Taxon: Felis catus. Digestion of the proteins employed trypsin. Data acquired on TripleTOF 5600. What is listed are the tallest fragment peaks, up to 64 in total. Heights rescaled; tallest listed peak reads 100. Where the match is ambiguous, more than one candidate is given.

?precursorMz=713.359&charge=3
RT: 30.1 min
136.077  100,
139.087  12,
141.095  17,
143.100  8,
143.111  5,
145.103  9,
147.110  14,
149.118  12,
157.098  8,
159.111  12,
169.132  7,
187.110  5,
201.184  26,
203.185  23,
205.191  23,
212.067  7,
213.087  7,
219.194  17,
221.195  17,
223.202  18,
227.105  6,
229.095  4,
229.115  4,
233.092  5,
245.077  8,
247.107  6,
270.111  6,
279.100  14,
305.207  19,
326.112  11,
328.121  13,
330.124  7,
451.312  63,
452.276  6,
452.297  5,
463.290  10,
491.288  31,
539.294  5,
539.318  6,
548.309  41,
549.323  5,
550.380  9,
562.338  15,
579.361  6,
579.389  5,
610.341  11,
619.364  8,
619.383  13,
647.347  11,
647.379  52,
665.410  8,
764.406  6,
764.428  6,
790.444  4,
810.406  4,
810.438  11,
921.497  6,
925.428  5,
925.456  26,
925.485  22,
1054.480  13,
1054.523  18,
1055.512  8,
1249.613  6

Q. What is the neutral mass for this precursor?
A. The neutral mass is 2137.055 Da, from (m/z − 1.00728) × 3.

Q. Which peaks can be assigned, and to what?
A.
136.077  imm(Y)
245.077  internal DE
451.312  y1
463.290  a1
491.288  b1
548.309  b2
562.338  y2-17
619.383  a3
647.379  b3
790.444  y4-17
810.438  b4
921.497  y5
925.456  b5
1054.523  b6

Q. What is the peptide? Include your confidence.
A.
- (itraq8)-WGVYDEYNNNQK(itraq8) (prob. 99%)

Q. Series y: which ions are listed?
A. y1 and y5.